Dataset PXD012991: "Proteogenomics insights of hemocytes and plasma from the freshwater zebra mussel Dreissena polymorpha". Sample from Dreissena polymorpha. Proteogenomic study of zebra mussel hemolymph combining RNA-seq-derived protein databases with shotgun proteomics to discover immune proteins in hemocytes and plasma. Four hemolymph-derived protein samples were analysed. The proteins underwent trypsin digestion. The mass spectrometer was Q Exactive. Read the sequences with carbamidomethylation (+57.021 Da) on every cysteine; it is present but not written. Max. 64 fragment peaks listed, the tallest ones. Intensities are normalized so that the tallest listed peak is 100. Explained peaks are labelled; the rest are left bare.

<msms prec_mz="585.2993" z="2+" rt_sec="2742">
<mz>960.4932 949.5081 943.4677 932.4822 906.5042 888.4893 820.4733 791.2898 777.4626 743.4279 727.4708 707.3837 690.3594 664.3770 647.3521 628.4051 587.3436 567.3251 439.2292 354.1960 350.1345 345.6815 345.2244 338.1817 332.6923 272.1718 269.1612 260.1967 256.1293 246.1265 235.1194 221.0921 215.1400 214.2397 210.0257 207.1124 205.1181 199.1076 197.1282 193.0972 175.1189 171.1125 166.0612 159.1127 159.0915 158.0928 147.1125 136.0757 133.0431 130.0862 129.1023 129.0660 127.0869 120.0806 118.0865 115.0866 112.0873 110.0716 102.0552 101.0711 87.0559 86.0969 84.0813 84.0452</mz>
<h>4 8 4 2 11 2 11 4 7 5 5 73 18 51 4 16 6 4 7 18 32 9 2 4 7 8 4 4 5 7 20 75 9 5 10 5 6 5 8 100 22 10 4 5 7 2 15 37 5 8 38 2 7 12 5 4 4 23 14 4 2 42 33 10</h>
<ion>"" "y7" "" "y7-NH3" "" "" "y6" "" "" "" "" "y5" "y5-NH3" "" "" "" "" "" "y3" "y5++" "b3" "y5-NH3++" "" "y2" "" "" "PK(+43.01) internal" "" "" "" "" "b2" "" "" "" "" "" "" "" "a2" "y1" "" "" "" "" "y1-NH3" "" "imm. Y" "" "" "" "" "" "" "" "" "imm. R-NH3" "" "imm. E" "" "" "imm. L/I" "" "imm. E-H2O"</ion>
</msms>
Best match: GYEIPK(+43.01)TYR
Estimated confidence: 0.85
Other possibilities: anything else, 0.15
Modified residues: carbamylation on K6; Calculated monoisotopic mass: 1168.5877 Da; Mass error: -3.1 ppm; Matched intensity: 55%; Backbone bonds with an ion: 6 of 8; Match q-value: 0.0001; Residues the ladder does not order: G1-Y2, P5-K6